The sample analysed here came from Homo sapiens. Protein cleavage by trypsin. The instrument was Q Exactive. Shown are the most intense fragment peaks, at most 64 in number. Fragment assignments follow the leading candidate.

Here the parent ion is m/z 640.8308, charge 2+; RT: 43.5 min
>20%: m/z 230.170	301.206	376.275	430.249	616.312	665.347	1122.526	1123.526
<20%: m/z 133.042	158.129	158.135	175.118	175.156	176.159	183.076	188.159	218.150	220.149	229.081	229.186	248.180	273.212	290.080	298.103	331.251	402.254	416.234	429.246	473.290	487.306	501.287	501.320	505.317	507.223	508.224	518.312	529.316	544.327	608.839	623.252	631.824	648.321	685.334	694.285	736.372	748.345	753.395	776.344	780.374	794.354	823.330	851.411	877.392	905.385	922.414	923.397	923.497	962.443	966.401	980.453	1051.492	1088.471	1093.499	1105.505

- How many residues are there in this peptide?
  7 residues in total.

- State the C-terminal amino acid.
  That is lysine (K).

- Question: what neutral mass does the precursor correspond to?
  The neutral mass is 1279.647 Da, from (m/z − 1.00728) × 2.

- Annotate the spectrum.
  y1: 376.275
y2: 505.317
y3: 665.347
y4: 780.374
y5: 851.411
y6: 980.453
b1: 301.206
b2: 430.249
b3: 501.287
b4: 616.312
b5: 776.344
b6: 905.385
y2-H2O: 487.306
y3-NH3: 648.321
y6-H2O: 962.443
a1: 273.212
a2: 402.254
a3: 473.290
a5: 748.345
a6: 877.392
precursor-H2O++: 631.824
internal-C[+57.0215]E: 290.080
imm C(cam): 133.042
tag ion: 230.170

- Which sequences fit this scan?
  [+229.1629]-AEADC[+57.0215]EK[+229.1629]
Estimated probability: 99%